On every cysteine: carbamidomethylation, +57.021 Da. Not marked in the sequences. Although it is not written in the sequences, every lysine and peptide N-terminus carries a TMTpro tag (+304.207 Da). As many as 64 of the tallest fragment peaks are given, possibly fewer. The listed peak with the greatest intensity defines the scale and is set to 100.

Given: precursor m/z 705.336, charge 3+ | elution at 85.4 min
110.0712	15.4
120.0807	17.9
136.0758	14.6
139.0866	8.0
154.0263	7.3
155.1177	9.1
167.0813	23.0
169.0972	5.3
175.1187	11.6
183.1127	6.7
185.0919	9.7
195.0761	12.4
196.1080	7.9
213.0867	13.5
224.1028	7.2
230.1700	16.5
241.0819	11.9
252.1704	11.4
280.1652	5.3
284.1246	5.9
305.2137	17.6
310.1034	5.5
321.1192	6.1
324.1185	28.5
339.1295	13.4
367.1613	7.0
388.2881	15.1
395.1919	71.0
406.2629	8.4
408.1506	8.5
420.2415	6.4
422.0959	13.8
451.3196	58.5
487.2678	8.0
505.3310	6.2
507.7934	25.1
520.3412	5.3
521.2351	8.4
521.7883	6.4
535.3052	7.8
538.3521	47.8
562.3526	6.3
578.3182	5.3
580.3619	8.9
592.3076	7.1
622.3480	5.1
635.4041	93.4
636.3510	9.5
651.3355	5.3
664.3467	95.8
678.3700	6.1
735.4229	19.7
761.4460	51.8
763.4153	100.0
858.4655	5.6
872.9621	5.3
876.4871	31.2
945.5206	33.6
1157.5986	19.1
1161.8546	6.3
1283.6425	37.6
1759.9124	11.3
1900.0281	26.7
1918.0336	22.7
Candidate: TEEVLS(+79.97)PDGS(+79.97)PSK
Reliability: confident
Formula: C72[13C]14H144N16[15N]4O36P2
Bond coverage: 7 of 12
From protein: Gamma-adducin (Add3, Q62847)
Protein positions: 667-679
Residues the ladder does not order: L5-S10
Annotation: 167.0813 [int PS-18] | 185.0919 [int PS] | 213.0867 [int PD] | 305.2137 [whole tag] | 406.2629 [b1] | 451.3196 [y1] | 487.2678 [y7-98^2] | 520.3412 [y2-18] | 535.3052 [b2] | 538.3521 [y2] | 635.4041 [y3] | 636.3510 [a3] | 664.3467 [b3] | 735.4229 [a4] | 761.4460 [y5-98] | 763.4153 [b4] | 945.5206 [b6-98] | 1157.5986 [b8-98]

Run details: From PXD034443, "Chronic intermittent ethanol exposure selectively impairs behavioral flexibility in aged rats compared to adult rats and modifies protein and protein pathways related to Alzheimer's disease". Species: Rattus norvegicus. The sample: material: hippocampus; time: young adult (8 weeks old at start); extract: phosphopeptide enrichment; tmt mix: ethanol gavage and water gavage rats; fraction: 3. Digestion of the proteins employed trypsin. The data come from Q Exactive HF.